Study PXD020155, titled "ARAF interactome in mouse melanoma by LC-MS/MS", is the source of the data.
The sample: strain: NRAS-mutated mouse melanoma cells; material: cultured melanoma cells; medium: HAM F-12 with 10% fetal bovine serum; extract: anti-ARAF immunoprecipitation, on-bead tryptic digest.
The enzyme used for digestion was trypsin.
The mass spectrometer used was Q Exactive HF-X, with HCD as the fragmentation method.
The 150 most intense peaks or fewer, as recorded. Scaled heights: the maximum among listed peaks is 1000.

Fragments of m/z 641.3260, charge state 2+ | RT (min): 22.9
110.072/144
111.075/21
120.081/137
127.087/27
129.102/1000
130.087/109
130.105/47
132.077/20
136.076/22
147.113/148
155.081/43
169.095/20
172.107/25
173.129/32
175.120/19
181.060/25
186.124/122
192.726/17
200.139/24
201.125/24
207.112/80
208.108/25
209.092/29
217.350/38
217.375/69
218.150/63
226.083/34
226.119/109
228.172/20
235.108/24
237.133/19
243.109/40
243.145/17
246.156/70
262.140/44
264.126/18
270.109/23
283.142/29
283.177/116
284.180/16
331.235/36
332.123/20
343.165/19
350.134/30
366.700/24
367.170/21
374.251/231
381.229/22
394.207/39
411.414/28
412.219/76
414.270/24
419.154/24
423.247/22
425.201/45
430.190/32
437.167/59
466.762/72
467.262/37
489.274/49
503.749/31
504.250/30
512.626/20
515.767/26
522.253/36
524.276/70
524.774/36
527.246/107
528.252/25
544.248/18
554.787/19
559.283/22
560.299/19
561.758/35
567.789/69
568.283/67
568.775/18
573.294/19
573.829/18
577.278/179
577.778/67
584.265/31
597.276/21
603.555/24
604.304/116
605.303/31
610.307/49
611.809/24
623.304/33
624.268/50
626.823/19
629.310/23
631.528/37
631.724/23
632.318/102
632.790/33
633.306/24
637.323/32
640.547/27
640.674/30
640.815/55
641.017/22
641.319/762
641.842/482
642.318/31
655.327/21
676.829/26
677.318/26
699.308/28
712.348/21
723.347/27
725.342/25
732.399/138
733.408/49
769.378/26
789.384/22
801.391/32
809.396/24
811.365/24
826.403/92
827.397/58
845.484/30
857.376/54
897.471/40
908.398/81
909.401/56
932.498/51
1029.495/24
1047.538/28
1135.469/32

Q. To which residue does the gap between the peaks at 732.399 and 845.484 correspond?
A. The match is leucine or isoleucine (L/I): gap 113.085, residue mass 113.084.

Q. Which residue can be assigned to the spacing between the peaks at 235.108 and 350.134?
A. The spacing comes out at 115.026. That corresponds to aspartate (D), residue mass 115.027.

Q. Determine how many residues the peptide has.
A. The peptide has 11 residues.

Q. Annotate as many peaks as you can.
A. 147.113 = y1; 374.251 = y3; 489.274 = y4; 604.304 = y5; 732.399 = y6; 366.700 = y6++; 845.484 = y7; 423.247 = y7++; 466.762 = y8++; 1047.538 = y9; 524.276 = y9++; 567.789 = y10++; 235.108 = b2; 350.134 = b3; 437.167 = b4; 908.398 = b8; 129.102 = y1-H2O; 130.087 = y1-NH3; 515.767 = y9-NH3++; 559.283 = y10-NH3++; 332.123 = b3-H2O; 419.154 = b4-H2O; 207.112 = a2; 632.318 = p-H2O++; 430.190 = int KDDA; 120.081 = imm F; 130.105 = y1-H2O 13C; 467.262 = y8++ 13C; 524.774 = y9++ 13C; 605.303 = y5 13C; 733.408 = y6 13C; 909.401 = b8 13C

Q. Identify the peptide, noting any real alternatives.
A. FSDSLKDDARK
How sure: 0.99
Also possible: -